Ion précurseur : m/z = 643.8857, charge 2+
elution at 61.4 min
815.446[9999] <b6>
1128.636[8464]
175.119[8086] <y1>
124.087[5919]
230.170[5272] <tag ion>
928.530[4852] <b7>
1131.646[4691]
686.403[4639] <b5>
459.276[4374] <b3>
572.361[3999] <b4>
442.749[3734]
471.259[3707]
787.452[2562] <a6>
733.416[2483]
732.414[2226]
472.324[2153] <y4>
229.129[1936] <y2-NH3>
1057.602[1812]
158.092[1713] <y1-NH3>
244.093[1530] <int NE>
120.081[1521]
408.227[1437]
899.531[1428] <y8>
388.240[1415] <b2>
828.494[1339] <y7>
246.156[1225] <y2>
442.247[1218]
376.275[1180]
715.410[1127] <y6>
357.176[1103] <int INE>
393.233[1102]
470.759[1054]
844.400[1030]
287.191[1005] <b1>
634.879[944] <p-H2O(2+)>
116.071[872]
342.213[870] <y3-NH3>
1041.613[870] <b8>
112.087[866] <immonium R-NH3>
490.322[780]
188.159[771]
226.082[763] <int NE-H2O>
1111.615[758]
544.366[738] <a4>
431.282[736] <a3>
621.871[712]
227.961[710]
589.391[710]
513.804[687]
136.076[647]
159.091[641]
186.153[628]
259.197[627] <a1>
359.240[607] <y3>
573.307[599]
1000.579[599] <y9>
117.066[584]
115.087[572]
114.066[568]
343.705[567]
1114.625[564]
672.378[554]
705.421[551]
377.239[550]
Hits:
  [+229.1629]-GTAINELIAR	0.99
Chemical formula: C53[13C]4H100N15[15N]O17 | Monoisotopic mass: 1285.7557 Da | Bond coverage: 9 of 9 | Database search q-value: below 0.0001 | Protein's organism: Drosophila melanogaster | Observed mass: 1285.757 Da

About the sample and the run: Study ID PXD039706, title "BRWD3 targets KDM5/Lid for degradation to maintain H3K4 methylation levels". The sample derives from Drosophila melanogaster. The sample: material: embryos; time: 18-24 h after egg laying; extract: anti-HA immunoprecipitation; mixed conditions: BRWD3-HA IP and Oregon-R control IP, 3 replicates each. The enzyme used for digestion was trypsin. Data were collected with HCD fragmentation on Orbitrap Fusion.